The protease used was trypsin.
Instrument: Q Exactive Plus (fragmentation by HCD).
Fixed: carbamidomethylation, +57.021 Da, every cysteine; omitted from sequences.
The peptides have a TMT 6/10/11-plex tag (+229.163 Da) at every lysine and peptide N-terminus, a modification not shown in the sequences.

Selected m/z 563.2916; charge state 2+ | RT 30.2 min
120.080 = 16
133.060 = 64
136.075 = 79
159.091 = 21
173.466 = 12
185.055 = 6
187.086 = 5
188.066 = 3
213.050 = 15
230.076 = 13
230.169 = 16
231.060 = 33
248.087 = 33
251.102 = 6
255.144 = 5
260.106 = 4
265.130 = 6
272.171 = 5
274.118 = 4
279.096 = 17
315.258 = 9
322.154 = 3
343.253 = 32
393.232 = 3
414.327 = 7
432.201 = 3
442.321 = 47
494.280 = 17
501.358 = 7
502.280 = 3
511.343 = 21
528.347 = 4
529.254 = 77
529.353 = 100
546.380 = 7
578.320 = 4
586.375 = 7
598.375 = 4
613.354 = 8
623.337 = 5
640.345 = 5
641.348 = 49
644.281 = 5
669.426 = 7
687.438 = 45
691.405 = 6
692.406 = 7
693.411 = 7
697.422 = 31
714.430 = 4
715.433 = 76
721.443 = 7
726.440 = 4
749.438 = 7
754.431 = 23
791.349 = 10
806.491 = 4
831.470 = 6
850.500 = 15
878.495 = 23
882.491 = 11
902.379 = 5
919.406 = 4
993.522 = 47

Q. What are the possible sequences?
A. {"LVSWYDN": 0.98}

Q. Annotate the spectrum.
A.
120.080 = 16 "n/a"
133.060 = 64 "y1+"
136.075 = 79 "imm(Y)"
159.091 = 21 "imm(W)"
173.466 = 12 "n/a"
185.055 = 6 "n/a"
187.086 = 5 "n/a"
188.066 = 3 "n/a"
213.050 = 15 "n/a"
230.076 = 13 "y2-H2O+"
230.169 = 16 "cleaved tag"
231.060 = 33 "y2-NH3+"
248.087 = 33 "y2+"
251.102 = 6 "internal-YD-CO"
255.144 = 5 "n/a"
260.106 = 4 "n/a"
265.130 = 6 "n/a"
272.171 = 5 "n/a"
274.118 = 4 "internal-SW"
279.096 = 17 "internal-YD"
315.258 = 9 "a1+"
322.154 = 3 "n/a"
343.253 = 32 "b1+"
393.232 = 3 "n/a"
414.327 = 7 "a2+"
432.201 = 3 "n/a"
442.321 = 47 "b2+"
494.280 = 17 "n/a"
501.358 = 7 "a3+"
502.280 = 3 "n/a"
511.343 = 21 "b3-H2O+"
528.347 = 4 "n/a"
529.254 = 77 "n/a"
529.353 = 100 "b3+"
546.380 = 7 "n/a"
578.320 = 4 "n/a"
586.375 = 7 "n/a"
598.375 = 4 "n/a"
613.354 = 8 "n/a"
623.337 = 5 "n/a"
640.345 = 5 "n/a"
641.348 = 49 "n/a"
644.281 = 5 "n/a"
669.426 = 7 "n/a"
687.438 = 45 "a4+"
691.405 = 6 "n/a"
692.406 = 7 "n/a"
693.411 = 7 "n/a"
697.422 = 31 "b4-H2O+"
714.430 = 4 "n/a"
715.433 = 76 "b4+"
721.443 = 7 "n/a"
726.440 = 4 "n/a"
749.438 = 7 "n/a"
754.431 = 23 "n/a"
791.349 = 10 "n/a"
806.491 = 4 "n/a"
831.470 = 6 "n/a"
850.500 = 15 "a5+"
878.495 = 23 "b5+"
882.491 = 11 "n/a"
902.379 = 5 "n/a"
919.406 = 4 "n/a"
993.522 = 47 "b6+"